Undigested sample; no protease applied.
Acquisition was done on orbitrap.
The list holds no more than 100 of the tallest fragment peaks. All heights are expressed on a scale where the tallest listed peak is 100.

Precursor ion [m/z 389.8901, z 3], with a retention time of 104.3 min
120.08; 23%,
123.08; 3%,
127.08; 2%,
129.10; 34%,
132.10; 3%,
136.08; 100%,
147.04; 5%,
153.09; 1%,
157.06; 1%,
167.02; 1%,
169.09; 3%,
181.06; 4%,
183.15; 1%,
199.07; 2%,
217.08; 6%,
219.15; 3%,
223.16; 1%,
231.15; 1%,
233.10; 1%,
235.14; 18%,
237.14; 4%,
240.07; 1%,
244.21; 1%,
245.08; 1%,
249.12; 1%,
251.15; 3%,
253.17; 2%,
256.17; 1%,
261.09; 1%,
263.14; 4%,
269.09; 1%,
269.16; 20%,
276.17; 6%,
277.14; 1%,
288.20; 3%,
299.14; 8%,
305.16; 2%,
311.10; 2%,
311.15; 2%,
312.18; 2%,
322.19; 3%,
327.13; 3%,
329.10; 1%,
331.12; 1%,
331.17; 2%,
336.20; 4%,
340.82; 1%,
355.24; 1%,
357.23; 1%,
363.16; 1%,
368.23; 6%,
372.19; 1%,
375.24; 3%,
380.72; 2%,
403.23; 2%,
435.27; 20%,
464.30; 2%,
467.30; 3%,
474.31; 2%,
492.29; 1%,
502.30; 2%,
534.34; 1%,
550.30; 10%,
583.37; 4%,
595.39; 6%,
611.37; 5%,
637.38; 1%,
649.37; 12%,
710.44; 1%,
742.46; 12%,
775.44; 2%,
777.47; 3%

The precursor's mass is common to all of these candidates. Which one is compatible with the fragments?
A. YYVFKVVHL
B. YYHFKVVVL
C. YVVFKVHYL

Candidate A: YYVFKVVHL. Matching the b and y ions to the spectrum gives 7 for A, 2 for B and 3 for C.

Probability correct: 99%
Peak labels: 120.08 immonium F; 132.10 y1; 136.08 immonium Y; 235.14 internal YV-CO; 237.14 internal VH; 251.15 y2-H2O; 263.14 internal YV; 269.16 y2; 276.17 internal FK; 299.14 a2; 327.13 b2; 336.20 internal VVH; 368.23 y3; 375.24 internal VFK; 464.30 internal KVVH; 467.30 y4; 474.31 internal VFKV; 595.39 y5; 742.46 y6